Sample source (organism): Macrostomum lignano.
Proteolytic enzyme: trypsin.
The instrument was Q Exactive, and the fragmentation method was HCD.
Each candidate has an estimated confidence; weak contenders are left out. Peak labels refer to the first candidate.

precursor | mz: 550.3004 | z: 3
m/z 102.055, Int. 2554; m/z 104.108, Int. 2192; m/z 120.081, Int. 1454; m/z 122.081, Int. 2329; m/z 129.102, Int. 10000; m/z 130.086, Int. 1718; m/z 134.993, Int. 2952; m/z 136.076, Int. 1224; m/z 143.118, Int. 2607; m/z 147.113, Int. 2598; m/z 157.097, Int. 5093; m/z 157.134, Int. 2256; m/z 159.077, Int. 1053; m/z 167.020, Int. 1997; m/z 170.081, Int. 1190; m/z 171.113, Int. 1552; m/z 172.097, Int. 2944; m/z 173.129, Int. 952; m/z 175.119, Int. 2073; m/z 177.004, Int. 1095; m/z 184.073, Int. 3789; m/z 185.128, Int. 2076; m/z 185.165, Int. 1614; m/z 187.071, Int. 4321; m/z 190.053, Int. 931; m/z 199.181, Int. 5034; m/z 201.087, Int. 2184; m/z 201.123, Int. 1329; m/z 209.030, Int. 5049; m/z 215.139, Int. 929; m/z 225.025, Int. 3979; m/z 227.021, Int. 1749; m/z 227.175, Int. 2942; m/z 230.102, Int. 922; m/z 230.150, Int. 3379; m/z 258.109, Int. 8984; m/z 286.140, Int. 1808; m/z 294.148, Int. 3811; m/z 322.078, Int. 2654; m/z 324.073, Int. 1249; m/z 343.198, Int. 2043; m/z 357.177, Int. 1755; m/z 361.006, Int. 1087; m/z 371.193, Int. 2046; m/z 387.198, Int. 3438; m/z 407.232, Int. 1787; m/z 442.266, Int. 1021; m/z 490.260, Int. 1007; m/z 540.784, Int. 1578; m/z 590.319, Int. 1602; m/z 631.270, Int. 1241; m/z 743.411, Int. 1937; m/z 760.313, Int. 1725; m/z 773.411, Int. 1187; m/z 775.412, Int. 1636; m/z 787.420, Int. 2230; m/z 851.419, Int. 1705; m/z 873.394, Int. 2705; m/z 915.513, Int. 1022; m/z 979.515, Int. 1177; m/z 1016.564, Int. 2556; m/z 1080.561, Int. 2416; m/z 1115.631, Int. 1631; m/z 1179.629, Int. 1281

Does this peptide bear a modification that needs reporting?
The answer is yes: oxidation on M14.

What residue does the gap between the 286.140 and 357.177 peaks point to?
The difference is 71.037, which corresponds to alanine (A), residue mass 71.037.

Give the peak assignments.
129.102 → a2
258.109 → int. GEA
157.097 → b2
294.148 → y2
230.150 → y2-CH4SO
147.113 → y1
1016.564 → y9-CH4SO
102.055 → immonium E
1080.561 → y9
787.420 → y7-CH4SO
371.193 → int. GEAI
743.411 → y14-CH4SO 2+
286.140 → b3
407.232 → y3
357.177 → b4
130.086 → y1-NH3
851.419 → y7
775.412 → y14 2+
1115.631 → y10-CH4SO
590.319 → y10 2+
540.784 → y9 2+
1179.629 → y10
979.515 → y8
915.513 → y8-CH4SO
490.260 → y8 2+

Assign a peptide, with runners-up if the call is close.
VGEAIVTKDDTLLM(+15.99)K
P(correct): 0.99

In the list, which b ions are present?
b2, b3 and b4.

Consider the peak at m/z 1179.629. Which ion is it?
m/z 1179.629 is y10: the last 10 residues (VTKDDTLLMK), charge 1+.